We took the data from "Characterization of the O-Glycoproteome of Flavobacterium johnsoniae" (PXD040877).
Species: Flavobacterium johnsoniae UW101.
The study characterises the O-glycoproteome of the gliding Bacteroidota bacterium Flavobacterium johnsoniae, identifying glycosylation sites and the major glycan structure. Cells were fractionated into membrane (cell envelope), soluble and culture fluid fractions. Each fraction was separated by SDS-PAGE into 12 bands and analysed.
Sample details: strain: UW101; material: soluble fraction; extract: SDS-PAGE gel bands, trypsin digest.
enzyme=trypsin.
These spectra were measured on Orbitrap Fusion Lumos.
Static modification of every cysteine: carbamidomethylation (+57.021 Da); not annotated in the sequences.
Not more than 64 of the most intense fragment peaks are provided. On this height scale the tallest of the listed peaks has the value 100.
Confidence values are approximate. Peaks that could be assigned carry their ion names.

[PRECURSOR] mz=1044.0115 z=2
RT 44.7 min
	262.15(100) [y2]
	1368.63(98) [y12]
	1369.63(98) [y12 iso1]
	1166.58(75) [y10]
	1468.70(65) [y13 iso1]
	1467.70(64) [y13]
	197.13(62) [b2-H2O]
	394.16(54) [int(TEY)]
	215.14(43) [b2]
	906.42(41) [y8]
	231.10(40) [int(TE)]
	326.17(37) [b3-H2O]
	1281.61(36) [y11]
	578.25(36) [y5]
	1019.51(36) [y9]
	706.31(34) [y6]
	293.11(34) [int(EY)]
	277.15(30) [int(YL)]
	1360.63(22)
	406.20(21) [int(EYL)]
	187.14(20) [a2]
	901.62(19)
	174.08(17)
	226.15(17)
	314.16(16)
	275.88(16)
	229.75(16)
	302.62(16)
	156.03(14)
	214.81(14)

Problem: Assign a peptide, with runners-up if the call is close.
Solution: LTEYLVSDFLSLQSNDSR
Reliability: very strong
Could also be: none close

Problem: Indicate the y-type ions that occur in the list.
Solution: y2, y5, y6, y8, y9, y10, y11, y12 and y13.